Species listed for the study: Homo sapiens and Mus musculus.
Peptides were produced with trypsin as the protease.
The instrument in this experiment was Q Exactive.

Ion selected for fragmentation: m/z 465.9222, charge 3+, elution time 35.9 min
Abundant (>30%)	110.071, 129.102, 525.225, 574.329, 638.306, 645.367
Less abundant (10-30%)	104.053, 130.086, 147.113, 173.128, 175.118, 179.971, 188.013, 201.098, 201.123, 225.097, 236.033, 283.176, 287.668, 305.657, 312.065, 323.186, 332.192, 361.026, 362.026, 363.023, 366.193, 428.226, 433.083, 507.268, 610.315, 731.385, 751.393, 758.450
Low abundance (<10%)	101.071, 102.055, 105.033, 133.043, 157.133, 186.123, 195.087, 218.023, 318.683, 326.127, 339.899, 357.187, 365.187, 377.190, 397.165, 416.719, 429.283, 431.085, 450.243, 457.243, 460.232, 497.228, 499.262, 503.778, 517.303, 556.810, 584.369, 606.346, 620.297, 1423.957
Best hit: MGHAGAIIAGGKGGAK (99%)
Mods: none | Formula: C59H102N20O17S | Calculated monoisotopic mass: 1394.7453 Da | Explained intensity: 57% | Bonds covered: 9 of 15 | Neutral mass: 1394.745 Da
Peaks accounted for:
- y(8), 645.367
- y(1)-H2O, 129.102
- b(7), 638.306
- b(6), 525.225
- y(7), 574.329
- imm. H, 110.071
- y(8)++, 323.186
- y(7)++, 287.668
- y(1), 147.113
- y(4), 332.192
- y(9), 758.450
- a(7), 610.315
- y(1)-NH3, 130.086
- y(2)-NH3, 201.123
- imm. M, 104.053
- b(8), 751.393
- b(4), 397.165
- a(6), 497.228
- b(7)-H2O, 620.297
- y(6), 517.303
- b(3), 326.127
- internal GH, 195.087
- internal GK, 186.123